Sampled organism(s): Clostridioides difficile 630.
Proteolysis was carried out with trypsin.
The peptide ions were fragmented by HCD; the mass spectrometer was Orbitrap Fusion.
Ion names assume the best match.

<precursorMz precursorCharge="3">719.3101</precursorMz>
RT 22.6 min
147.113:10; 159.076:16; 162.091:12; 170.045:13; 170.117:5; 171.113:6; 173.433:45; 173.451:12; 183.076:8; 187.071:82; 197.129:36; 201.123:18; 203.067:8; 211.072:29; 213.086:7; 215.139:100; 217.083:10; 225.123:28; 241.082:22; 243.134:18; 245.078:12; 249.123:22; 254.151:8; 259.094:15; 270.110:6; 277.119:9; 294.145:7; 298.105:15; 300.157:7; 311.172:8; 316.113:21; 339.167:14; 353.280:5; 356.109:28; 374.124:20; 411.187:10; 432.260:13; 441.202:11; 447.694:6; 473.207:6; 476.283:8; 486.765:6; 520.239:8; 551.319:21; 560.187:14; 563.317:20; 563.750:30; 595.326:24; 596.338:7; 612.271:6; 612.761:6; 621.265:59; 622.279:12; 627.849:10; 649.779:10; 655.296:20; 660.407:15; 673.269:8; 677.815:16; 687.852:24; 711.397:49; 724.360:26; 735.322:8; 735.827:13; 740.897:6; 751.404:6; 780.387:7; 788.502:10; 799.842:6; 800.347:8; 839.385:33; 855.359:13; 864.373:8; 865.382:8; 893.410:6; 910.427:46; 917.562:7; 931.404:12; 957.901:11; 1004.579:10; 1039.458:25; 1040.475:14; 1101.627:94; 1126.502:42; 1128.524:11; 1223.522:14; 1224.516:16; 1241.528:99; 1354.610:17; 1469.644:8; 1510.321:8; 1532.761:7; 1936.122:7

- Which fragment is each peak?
  * 147.113 = y1
* 159.076 = internal-GE-28
* 171.113 = internal-LG
* 187.071 = internal-GE
* 203.067 = internal-N[+0.9840]S
* 215.139 = a2
* 217.083 = internal-SE
* 225.123 = b2-18
* 241.082 = internal-EE-18
* 243.134 = b2
* 245.078 = internal-ED
* 259.094 = internal-EE
* 298.105 = internal-GEE-18
* 300.157 = b3
* 316.113 = internal-GEE
* 411.187 = b4-18
* 432.260 = y3
* 520.239 = y8^2
* 563.750 = y9^2
* 595.326 = y4
* 612.271 = y10-18^2
* 612.761 = y10-17^2
* 621.265 = y10^2
* 677.815 = y11^2
* 724.360 = y5
* 735.322 = y12^2
* 735.827 = y12^2 M+1
* 799.842 = y13^2
* 800.347 = y13^2 M+1
* 839.385 = y6
* 855.359 = y14-18^2
* 864.373 = y14^2
* 893.410 = y7-17
* 910.427 = y7
* 1039.458 = y8
* 1126.502 = y9
* 1223.522 = y10-18
* 1224.516 = y10-17
* 1241.528 = y10
* 1354.610 = y11
* 1469.644 = y12

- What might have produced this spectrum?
  1. ELGEEEDIN[+0.9840]SEADEYREK | very strong, 99%

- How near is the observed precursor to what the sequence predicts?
  Referenced to the computed m/z of 719.3098, the error is +0.4 ppm.

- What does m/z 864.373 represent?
  The peak at m/z 864.373 is assigned to y14^2, which represents the last 14 residues (EEDINSEADEYREK), charge 2+.